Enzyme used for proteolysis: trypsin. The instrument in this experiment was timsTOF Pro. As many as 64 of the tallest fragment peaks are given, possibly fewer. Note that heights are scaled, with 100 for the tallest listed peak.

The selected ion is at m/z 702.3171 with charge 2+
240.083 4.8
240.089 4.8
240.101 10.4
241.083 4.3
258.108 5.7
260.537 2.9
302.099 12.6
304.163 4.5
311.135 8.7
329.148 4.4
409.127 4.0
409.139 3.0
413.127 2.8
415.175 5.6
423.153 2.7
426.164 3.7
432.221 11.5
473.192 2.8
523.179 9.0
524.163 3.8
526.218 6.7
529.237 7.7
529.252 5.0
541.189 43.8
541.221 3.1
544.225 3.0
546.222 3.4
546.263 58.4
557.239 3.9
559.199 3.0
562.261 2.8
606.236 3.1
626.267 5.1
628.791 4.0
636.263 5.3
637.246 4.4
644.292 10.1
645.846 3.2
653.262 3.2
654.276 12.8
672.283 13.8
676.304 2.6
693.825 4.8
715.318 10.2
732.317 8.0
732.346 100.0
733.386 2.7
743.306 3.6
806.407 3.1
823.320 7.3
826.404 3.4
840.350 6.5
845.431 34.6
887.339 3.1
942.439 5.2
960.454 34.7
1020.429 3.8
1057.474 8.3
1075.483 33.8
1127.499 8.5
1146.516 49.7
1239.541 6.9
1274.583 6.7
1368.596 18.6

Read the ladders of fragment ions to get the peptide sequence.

Precursor m/z = 702.3171, charge = 2+, neutral mass = 1402.620 Da.

Stepping through the y ions from the C-terminus, beginning from water plus a proton (19.018):
y2 304.163: +285.145 = a gap that could be E + R, or V + W
y3 432.221: +128.058 = Q
y4 546.263: +114.042 = N
y5 732.346: +186.083 = W
y6 845.431: +113.085 = L/I
y7 960.454: +115.023 = D
y8 1075.483: +115.029 = D
y9 1146.516: +71.033 = A
y10 1274.583: +128.067 = Q
How far from the last y ion to MH+? 129.04 = E

b-ion series, N-terminus onward, starting at 1.007 (a proton):
b2 258.108: +257.101 = a gap that could be A + W, or C(+57.02) + P, or E + Q
b3 329.148: +71.040 = A
b5 559.199: +230.051 = possibly D + D
b6 672.283: +113.084 = L/I

What the steps support is EQADDLWNQ<gap 285.145>; they leave the rest open. Each L may be isoleucine.

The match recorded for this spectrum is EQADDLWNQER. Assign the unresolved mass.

- ER: calculated 285.144, observed 285.145
Peptide mass: 1402.611 Da (calculated).

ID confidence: near certain
Fragment assignments: 240.101 = b2-H2O, 241.083 = b2-NH3, 258.108 = b2, 302.099 = internal ADD, 304.163 = y2, 311.135 = b3-H2O, 329.148 = b3, 426.164 = b4-H2O, 432.221 = y3, 529.237 = y4-NH3, 541.189 = b5-H2O, 546.263 = y4, 559.199 = b5, 628.791 = y10-H2O++, 644.292 = a6, 654.276 = b6-H2O, 672.283 = b6, 715.318 = y5-NH3, 732.346 = y5, 840.350 = b7-H2O, 845.431 = y6, 942.439 = y7-H2O, 960.454 = y7, 1057.474 = y8-H2O, 1075.483 = y8, 1146.516 = y9, 1274.583 = y10